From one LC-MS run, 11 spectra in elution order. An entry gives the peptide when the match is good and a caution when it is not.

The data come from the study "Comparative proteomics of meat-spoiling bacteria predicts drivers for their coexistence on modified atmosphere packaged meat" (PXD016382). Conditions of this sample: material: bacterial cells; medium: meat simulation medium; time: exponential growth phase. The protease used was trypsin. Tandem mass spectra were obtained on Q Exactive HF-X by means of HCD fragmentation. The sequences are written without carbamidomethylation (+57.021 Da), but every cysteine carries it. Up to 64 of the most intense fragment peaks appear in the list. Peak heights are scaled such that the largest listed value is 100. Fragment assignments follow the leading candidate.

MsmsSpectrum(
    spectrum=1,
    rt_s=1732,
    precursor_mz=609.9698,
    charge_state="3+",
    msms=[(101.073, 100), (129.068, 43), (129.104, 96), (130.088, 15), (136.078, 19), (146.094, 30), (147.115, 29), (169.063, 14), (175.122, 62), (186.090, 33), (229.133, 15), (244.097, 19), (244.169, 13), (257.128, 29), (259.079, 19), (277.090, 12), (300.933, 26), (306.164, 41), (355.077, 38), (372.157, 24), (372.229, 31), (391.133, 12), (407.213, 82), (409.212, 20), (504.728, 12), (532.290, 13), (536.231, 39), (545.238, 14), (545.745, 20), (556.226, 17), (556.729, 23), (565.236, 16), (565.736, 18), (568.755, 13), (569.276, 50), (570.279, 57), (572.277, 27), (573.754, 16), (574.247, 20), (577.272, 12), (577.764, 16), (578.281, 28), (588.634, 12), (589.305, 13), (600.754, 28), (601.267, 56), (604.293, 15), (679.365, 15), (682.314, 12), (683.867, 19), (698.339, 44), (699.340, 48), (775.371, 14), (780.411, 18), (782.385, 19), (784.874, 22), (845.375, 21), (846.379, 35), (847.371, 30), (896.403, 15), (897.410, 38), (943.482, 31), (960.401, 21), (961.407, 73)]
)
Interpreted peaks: 147.115 -> y(1), 372.229 -> y(3), 784.874 -> y(13) 2+, 589.305 -> b(5), 775.371 -> b(7), 129.104 -> y(1)-H2O, 130.088 -> y(1)-NH3, 572.277 -> b(5)-NH3, 574.247 -> b(10)-H2O 2+, 588.634 -> parent-CH4SO 3+, 604.293 -> parent-NH3 3+, 101.073 -> immonium Q, 136.078 -> immonium Y
Suggested sequence: KMSELADQM[+15.9949]DKYPQK
Est. probability: 90%
Mods: oxidation on M9
Molecular formula: C77H126N20O27S2
Monoisotopic mass: 1826.8543 Da
Precursor mass error: +18.2 ppm
Residues the ladder does not order: K1-M2, S3-L5, A6-D7, Q8-Y12, P13-Q14
Likely co-fragmented peptide: AGQDM[+15.9949]QYTMR, 2+, precursor 608.77. Ions: 129.068 -> b(2), 175.122 -> y(1), 257.128 -> b(3), 306.164 -> y(2), 372.157 -> b(4), 407.213 -> y(3), 570.279 -> y(4), 698.339 -> y(5), 845.375 -> y(6), 960.401 -> y(7)

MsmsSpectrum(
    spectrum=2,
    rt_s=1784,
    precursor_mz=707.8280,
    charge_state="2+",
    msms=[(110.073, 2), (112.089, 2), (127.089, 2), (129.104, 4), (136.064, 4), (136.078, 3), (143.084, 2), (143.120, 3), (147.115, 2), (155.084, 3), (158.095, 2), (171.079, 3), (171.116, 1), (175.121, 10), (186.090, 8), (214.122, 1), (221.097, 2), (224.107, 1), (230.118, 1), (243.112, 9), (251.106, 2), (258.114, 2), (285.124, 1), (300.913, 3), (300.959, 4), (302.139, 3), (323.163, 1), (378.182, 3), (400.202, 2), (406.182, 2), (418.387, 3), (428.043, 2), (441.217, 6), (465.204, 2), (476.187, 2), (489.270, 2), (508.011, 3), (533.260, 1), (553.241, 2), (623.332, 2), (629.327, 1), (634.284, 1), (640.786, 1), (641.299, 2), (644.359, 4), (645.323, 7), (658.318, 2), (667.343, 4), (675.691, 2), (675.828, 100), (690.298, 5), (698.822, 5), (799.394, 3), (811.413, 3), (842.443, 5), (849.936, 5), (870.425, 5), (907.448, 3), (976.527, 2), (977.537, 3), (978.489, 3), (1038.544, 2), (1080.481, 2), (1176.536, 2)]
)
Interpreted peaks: 175.121 -> y(1), 623.332 -> y(4), 441.217 -> y(6) 2+, 171.116 -> b(2), 158.095 -> y(1)-NH3, 143.120 -> a(2), 698.822 -> parent-H2O 2+, 136.078 -> immonium Y
Suggested sequence: GLM[+15.9949]TDEERYER
Est. probability: 90%
Mods: oxidation on M3
Molecular formula: C57H91N17O23S
Monoisotopic mass: 1413.6194 Da
Precursor mass error: +15.5 ppm
Residues the ladder does not order: G1-L2, M3-D5, R8-E10

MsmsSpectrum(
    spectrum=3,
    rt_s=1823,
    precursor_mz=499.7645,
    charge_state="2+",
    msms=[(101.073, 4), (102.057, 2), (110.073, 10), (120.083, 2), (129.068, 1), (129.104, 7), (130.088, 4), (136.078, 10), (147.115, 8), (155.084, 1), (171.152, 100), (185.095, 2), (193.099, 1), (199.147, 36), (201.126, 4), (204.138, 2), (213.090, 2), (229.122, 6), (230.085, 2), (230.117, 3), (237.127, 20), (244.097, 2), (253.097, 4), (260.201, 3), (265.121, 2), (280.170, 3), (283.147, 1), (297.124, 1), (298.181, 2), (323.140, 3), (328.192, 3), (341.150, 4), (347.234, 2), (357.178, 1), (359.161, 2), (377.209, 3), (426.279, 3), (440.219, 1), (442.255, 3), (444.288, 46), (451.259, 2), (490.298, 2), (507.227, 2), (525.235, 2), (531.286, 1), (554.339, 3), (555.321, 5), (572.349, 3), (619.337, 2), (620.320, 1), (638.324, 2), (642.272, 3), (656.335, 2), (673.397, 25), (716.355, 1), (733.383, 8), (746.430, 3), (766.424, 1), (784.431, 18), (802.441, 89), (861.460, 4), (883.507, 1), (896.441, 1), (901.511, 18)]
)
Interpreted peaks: 147.115 -> y(1), 260.201 -> y(2), 746.430 -> y(7), 861.460 -> y(8), 253.097 -> b(2), 642.272 -> b(6), 129.104 -> y(1)-H2O, 130.088 -> y(1)-NH3, 110.073 -> immonium H, 120.083 -> immonium F
Suggested sequence: HDFANGPIK
Est. probability: 90%
Mods: none
Molecular formula: C45H67N13O13
Monoisotopic mass: 997.4981 Da
Precursor mass error: +16.3 ppm
Residues the ladder does not order: F3-G6

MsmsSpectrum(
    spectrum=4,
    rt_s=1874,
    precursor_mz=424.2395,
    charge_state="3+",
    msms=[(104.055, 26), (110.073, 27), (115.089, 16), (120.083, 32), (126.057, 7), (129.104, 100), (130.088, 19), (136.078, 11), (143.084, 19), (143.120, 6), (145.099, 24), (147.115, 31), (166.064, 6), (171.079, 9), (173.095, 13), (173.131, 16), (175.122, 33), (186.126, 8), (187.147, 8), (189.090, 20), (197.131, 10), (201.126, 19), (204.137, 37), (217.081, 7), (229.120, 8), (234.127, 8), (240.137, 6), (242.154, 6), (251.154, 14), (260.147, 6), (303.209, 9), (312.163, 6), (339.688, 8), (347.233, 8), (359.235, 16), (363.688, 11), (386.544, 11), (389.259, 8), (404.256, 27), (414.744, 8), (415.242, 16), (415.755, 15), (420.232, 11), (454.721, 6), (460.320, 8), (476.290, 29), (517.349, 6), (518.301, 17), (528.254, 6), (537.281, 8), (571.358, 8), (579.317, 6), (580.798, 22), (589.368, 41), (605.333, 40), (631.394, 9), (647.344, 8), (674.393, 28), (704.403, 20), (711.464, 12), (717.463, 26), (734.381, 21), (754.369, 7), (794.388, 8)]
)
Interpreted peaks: 147.115 -> y(1), 204.137 -> y(2), 303.209 -> y(3), 404.256 -> y(4), 579.317 -> y(10) 2+, 386.544 -> y(10) 3+, 251.154 -> b(2), 312.163 -> b(5) 2+, 754.369 -> b(6), 129.104 -> y(1)-H2O, 130.088 -> y(1)-NH3, 186.126 -> y(2)-H2O, 104.055 -> immonium M, 110.073 -> immonium H
Suggested sequence: LHEKDMITVGK
Est. probability: 99%
Mods: none
Molecular formula: C55H95N15O17S
Monoisotopic mass: 1269.6751 Da
Precursor mass error: +16.9 ppm
Residues the ladder does not order: E3-D5

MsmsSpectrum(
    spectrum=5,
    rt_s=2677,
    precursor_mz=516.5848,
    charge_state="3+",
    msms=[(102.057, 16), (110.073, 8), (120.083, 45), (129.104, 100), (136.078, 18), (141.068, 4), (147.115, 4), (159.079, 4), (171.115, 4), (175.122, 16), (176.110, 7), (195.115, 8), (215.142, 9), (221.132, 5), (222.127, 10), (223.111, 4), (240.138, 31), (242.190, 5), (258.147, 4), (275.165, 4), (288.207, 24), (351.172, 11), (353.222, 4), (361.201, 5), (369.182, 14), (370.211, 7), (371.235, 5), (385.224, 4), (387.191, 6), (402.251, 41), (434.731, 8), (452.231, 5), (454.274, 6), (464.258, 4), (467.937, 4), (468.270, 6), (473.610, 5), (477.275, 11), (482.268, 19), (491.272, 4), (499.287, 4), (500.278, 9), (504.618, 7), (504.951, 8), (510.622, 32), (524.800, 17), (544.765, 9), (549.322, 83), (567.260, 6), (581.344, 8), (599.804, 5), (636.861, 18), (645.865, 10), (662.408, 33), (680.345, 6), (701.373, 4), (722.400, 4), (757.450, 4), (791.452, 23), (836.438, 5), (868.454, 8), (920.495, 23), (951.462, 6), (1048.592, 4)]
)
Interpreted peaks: 147.115 -> y(1), 599.804 -> y(10) 2+, 159.079 -> a(2), 110.073 -> immonium H, 120.083 -> immonium F, 136.078 -> immonium Y
Suggested sequence: GEYPTYAHSFFTK
Est. probability: 50%

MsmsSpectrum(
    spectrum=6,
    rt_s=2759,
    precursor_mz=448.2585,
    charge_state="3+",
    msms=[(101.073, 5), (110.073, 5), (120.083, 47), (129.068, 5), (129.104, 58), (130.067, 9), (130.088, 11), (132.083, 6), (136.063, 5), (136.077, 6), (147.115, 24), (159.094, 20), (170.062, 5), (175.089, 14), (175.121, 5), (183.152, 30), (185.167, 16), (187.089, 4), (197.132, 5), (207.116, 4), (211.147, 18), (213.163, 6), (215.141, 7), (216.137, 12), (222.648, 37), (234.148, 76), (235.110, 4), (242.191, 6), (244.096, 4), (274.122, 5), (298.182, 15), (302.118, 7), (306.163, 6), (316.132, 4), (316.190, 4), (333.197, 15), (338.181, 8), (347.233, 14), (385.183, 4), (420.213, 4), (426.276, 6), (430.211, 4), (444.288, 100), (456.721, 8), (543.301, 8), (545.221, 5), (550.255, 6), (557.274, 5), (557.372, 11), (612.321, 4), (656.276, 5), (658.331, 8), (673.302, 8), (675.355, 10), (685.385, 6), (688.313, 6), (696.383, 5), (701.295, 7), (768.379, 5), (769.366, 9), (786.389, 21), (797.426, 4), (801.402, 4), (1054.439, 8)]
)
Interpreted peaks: 147.115 -> y(1), 234.148 -> y(2), 347.233 -> y(3), 444.288 -> y(4), 222.648 -> y(4) 2+, 557.372 -> y(5), 242.191 -> b(2), 543.301 -> b(4), 658.331 -> b(5), 786.389 -> b(6), 129.104 -> y(1)-H2O, 130.088 -> y(1)-NH3, 216.137 -> y(2)-H2O, 426.276 -> y(4)-H2O, 768.379 -> b(6)-H2O, 769.366 -> b(6)-NH3, 385.183 -> b(6)-NH3 2+, 183.152 -> LP-CO internal, 211.147 -> LP internal, 244.096 -> DQ internal, 274.122 -> WD-CO internal, 298.182 -> PIS internal, 302.118 -> WD internal, 101.073 -> immonium Q, 159.094 -> immonium W
Suggested sequence: IKWDDQLPISK
Est. probability: 99%
Mods: none
Molecular formula: C62H99N15O18
Monoisotopic mass: 1341.7293 Da
Precursor mass error: +18.2 ppm
Residues the ladder does not order: I1-K2, W3-D4

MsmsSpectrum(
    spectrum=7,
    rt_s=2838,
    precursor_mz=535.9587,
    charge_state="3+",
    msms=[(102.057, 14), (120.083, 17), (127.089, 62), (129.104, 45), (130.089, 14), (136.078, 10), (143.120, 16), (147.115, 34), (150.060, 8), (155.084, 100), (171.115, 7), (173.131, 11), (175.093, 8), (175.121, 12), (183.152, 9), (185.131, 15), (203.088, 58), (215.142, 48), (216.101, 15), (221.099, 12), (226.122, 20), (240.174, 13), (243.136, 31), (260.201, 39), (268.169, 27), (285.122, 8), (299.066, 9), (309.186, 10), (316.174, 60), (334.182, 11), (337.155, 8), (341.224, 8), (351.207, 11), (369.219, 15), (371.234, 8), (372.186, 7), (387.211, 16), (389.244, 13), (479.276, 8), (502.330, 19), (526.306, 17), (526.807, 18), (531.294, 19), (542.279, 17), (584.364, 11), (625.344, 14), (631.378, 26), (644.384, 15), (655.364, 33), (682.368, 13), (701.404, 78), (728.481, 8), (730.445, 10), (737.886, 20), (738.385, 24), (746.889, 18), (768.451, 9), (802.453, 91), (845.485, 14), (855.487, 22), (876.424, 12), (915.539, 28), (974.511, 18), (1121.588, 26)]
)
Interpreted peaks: 147.115 -> y(1), 260.201 -> y(2), 389.244 -> y(3), 502.330 -> y(4), 631.378 -> y(5), 730.445 -> y(6), 974.511 -> y(8), 1121.588 -> y(9), 625.344 -> y(10) 2+, 682.368 -> y(11) 2+, 746.889 -> y(12) 2+, 243.136 -> b(2), 876.424 -> b(7), 129.104 -> y(1)-H2O, 130.089 -> y(1)-NH3, 371.234 -> y(3)-H2O, 737.886 -> y(12)-H2O 2+, 215.142 -> a(2), 102.057 -> immonium E, 120.083 -> immonium F, 738.385 -> y(12)-H2O 2+ isotope
Suggested sequence: IENKFEDVEIEIK
Est. probability: 99%
Mods: none
Molecular formula: C72H116N16O25
Monoisotopic mass: 1604.8298 Da
Precursor mass error: +15.2 ppm
Residues the ladder does not order: E6-D7
Likely co-fragmented peptide: GPLTGLENIR, 2+, precursor 535.31. Ions: 155.084 -> b(2), 175.121 -> y(1), 268.169 -> b(3), 369.219 -> b(4), 531.294 -> y(4), 644.384 -> y(5), 701.404 -> y(6), 802.453 -> y(7), 915.539 -> y(8)

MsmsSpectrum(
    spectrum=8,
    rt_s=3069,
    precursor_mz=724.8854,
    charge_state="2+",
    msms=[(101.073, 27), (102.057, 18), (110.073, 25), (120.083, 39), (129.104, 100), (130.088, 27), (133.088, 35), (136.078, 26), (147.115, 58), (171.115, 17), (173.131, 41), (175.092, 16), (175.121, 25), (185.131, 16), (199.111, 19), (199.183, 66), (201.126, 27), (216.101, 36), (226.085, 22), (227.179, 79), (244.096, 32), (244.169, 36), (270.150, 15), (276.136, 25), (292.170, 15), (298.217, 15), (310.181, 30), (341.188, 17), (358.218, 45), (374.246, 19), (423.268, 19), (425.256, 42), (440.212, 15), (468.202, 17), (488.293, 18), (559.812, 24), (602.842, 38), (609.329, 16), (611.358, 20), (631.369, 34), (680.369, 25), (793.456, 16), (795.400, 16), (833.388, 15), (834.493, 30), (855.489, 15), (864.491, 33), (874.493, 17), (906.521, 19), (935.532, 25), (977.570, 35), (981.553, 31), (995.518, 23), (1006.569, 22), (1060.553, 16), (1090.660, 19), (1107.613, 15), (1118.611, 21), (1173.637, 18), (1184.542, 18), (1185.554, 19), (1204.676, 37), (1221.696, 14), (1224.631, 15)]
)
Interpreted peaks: 147.115 -> y(1), 374.246 -> y(3), 981.553 -> y(8), 1118.611 -> y(9), 559.812 -> y(9) 2+, 833.388 -> b(7), 129.104 -> y(1)-H2O, 130.088 -> y(1)-NH3, 175.092 -> a(2), 101.073 -> immonium Q, 102.057 -> immonium E, 110.073 -> immonium H, 120.083 -> immonium F
Suggested sequence: AMQHFFALENLK
Est. probability: 90%
Mods: none
Molecular formula: C67H101N17O17S
Monoisotopic mass: 1447.7282 Da
Precursor mass error: +19.3 ppm
Residues the ladder does not order: A1-Q3, F5-A7, L8-E9, N10-L11
Likely co-fragmented peptide: ILMLAANHILNPK, 2+, precursor 724.44. Ions: 227.179 -> b(2), 244.169 -> y(2), 864.491 -> b(8), 977.570 -> b(9), 1090.660 -> b(10), 1221.696 -> y(11)

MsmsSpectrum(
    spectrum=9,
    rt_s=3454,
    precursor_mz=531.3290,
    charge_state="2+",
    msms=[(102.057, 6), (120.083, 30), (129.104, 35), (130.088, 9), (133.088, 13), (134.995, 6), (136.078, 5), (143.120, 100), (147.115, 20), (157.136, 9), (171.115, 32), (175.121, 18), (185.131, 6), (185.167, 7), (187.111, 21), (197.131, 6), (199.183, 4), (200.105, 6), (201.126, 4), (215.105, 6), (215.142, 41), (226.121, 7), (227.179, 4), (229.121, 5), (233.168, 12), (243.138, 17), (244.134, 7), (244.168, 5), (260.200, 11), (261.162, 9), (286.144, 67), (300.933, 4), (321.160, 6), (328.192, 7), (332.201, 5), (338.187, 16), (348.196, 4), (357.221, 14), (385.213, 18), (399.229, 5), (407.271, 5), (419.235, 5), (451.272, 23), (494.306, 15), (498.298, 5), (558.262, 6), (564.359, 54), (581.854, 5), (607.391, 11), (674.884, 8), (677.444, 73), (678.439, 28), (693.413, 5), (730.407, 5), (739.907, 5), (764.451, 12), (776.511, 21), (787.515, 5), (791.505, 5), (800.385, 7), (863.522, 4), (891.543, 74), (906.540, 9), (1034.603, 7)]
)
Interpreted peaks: 175.121 -> y(1), 338.187 -> y(2), 451.272 -> y(3), 564.359 -> y(4), 677.444 -> y(5), 776.511 -> y(6), 891.543 -> y(7), 171.115 -> b(2), 286.144 -> b(3), 385.213 -> b(4), 498.298 -> b(5), 321.160 -> y(2)-NH3, 494.306 -> y(8)-NH3 2+, 143.120 -> a(2), 357.221 -> a(4), 187.111 -> DV-CO internal, 199.183 -> IL-CO internal, 201.126 -> ID-CO internal, 215.105 -> DV internal, 227.179 -> IL internal, 229.121 -> ID internal, 328.192 -> IDV internal, 136.078 -> immonium Y
Suggested sequence: GIDVILLYR
Est. probability: 99%
Mods: none
Molecular formula: C50H84N12O13
Monoisotopic mass: 1060.6281 Da
Precursor mass error: +14.5 ppm
Residues the ladder does not order: G1-I2

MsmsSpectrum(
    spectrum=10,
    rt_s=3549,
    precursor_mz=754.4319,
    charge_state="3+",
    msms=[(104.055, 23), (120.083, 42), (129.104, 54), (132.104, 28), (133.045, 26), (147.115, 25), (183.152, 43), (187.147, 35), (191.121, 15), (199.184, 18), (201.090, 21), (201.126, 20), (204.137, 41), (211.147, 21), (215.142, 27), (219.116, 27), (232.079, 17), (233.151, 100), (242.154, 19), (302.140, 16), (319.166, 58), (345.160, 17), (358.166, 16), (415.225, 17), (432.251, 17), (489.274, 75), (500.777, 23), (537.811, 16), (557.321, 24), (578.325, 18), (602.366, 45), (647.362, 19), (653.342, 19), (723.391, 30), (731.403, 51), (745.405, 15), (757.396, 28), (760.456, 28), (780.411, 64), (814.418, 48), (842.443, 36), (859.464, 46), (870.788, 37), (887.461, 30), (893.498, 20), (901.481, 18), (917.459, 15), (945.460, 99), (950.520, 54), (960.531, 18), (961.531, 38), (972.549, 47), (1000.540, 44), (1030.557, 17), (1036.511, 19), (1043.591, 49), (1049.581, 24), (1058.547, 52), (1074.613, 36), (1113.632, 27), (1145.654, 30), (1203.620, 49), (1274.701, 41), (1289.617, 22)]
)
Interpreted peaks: 723.391 -> y(7), 780.411 -> y(8), 893.498 -> y(9), 950.520 -> y(10), 1049.581 -> y(11), 887.461 -> b(8), 1000.540 -> b(9), 500.777 -> b(9) 2+, 1113.632 -> b(10), 557.321 -> b(10) 2+, 859.464 -> a(8), 972.549 -> a(9)
Suggested sequence: KIQSDSEVLIVVGIGGSYLGAR
Est. probability: 90%
Mods: none
Molecular formula: C100H169N27O32
Monoisotopic mass: 2260.2427 Da
Precursor mass error: +13.8 ppm
Residues the ladder does not order: K1-V8, G16-R22

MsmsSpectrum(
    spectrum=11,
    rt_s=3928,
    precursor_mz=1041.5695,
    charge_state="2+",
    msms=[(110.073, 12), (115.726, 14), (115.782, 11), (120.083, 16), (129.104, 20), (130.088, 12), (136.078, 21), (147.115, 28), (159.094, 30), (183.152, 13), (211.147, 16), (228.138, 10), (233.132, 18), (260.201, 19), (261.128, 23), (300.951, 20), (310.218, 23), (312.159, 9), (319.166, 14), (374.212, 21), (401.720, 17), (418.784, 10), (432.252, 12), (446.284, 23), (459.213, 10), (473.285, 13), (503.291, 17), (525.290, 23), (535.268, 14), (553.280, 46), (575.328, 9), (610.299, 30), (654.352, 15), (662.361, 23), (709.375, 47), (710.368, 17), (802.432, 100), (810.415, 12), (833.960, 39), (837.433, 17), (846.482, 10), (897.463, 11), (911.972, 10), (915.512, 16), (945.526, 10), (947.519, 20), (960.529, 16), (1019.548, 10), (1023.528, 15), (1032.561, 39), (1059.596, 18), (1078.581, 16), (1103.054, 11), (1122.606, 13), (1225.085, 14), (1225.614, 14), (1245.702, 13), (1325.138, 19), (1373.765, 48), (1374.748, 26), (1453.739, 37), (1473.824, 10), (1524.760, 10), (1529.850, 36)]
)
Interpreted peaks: 147.115 -> y(1), 260.201 -> y(2), 446.284 -> y(3), 575.328 -> y(4), 662.361 -> y(5), 846.482 -> y(7), 960.529 -> y(8), 1059.596 -> y(9), 1245.702 -> y(11), 1373.765 -> y(13), 1529.850 -> y(15), 833.960 -> y(16) 2+, 947.519 -> y(19) 2+, 553.280 -> b(6), 610.299 -> b(7), 709.375 -> b(8), 837.433 -> b(10), 1023.528 -> b(12), 1122.606 -> b(13), 654.352 -> b(15) 2+, 911.972 -> b(19) 2+, 129.104 -> y(1)-H2O, 130.088 -> y(1)-NH3, 535.268 -> b(6)-H2O, 810.415 -> b(18)-NH3 2+, 1032.561 -> parent-H2O 2+, 228.138 -> GGL internal, 110.073 -> immonium H, 159.094 -> immonium W
Suggested sequence: TSGGLHGVGASVVNALSEWLK
Est. probability: 99%
Mods: none
Molecular formula: C92H148N26O29
Monoisotopic mass: 2081.0906 Da
Precursor mass error: +16.3 ppm
Residues the ladder does not order: T1-S2, G3-L5, G9-A10, S11-V12